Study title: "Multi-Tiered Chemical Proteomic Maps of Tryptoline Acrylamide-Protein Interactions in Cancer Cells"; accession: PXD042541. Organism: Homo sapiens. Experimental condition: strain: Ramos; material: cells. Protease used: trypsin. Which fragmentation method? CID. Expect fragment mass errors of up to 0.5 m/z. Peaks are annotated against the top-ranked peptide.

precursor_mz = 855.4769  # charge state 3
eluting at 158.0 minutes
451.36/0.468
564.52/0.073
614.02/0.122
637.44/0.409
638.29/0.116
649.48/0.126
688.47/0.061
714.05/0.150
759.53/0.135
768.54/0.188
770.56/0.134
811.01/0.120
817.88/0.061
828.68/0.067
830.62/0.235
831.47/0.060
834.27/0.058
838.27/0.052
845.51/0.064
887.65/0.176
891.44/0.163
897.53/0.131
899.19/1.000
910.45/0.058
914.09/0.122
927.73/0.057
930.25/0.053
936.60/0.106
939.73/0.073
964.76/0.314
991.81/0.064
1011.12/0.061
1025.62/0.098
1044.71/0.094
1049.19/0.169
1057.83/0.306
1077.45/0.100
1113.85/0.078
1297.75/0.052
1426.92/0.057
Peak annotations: 451.36 (y1 +K[+304.2071]); 637.44 (y2 +W); 768.54 (y3 +M); 897.53 (y4 +E); 1025.62 (y5 +Q); 688.47 (b5); 759.53 (b6 +A); 830.62 (b7 +A); 887.65 (b8 +G); 1113.85 (b10 +PE); 614.02 (b11++ +L); 1297.75 (b12 +A); 649.48 (b12++); 1426.92 (b13 +E); 714.05 (b13++); 770.56 (b14++ +L); 899.19 (b16++ +QE); 964.76 (b17++ +M); 1057.83 (b18++ +W); 930.25 (y14-H2O++); 638.29 (y2 isotope); 831.47 (b7 isotope)
ID: [+304.2071]-ALGAAAAGPELAELQEMWK[+304.2071]
Confidence: 0.99
Also possible: -
Modifications: a TMTpro tag on the N-terminus and a TMTpro tag on K19
Chemical formula: C103[13C]14H188N24[15N]4O33S
Error: +4.8 ppm
Bond coverage: 13 of 18
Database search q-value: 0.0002
Taxon: Homo sapiens
Measured neutral mass: 2563.409 Da